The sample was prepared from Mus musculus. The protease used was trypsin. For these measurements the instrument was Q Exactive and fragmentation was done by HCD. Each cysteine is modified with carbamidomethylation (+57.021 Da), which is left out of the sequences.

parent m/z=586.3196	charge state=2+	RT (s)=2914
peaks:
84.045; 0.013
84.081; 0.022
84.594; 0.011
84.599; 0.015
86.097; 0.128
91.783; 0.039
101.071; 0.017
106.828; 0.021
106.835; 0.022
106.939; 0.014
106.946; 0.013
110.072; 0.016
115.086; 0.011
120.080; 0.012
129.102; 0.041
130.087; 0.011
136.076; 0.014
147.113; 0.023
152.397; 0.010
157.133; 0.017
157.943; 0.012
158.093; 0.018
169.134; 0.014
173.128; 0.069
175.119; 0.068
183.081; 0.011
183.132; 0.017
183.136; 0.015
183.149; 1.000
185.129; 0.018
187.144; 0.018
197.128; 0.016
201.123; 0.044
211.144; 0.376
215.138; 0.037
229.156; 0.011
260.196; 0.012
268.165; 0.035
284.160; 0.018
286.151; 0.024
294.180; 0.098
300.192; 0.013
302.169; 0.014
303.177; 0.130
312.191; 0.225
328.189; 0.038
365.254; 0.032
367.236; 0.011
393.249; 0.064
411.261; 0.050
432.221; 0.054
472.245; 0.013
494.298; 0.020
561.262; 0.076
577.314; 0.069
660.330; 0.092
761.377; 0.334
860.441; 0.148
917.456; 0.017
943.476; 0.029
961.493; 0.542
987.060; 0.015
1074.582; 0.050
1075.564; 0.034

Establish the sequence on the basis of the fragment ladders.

Precursor neutral mass is 1170.625 Da (m/z 586.3196, charge state 2+).

The y-ion series, read from the C-terminus, with a start of 19.018 (water plus a proton):
y1 175.119: +156.101 = R
y2 303.177: +128.058 = Q
y3 432.221: +129.044 = E
y4 561.262: +129.041 = E
y5 660.330: +99.068 = V
y6 761.377: +101.047 = T
y7 860.441: +99.064 = V
y8 961.493: +101.052 = T
y9 1074.582: +113.089 = L/I
Difference between MH+ and the last y ion: 97.05 = P

Stepping through the b ions from the N-terminus, beginning from a proton (1.007):
b2 211.144: +210.137 = a gap that fits L/I + P (order open)
b3 312.191: +101.047 = T
b4 411.261: +99.070 = V

The matching peptide is PITVTVEEQR; 1170.624 Da is its calculated mass. The ladders do not distinguish L from I.

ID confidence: high
What each peak is: 84.05: imm(E-H2O), 86.10: imm(L/I), 101.07: imm(Q), 158.09: y1-NH3, 173.13: int. TV-CO, 175.12: y1, 183.15: a2, 187.14: int. IT-CO, 197.13: int. IT-H2O, 201.12: int. TV, 211.14: b2, 215.14: int. IT, 284.16: int. TVT-H2O, 286.15: y2-NH3, 294.18: b3-H2O, 300.19: int. VTV, 302.17: int. TVT, 303.18: y2, 312.19: b3, 393.25: b4-H2O, 411.26: b4, 432.22: y3, 472.25: y8-H2O²⁺, 494.30: b5-H2O, 561.26: y4, 577.31: precursor-H2O²⁺, 660.33: y5, 761.38: y6, 860.44: y7, 943.48: y8-H2O, 961.49: y8, 1074.58: y9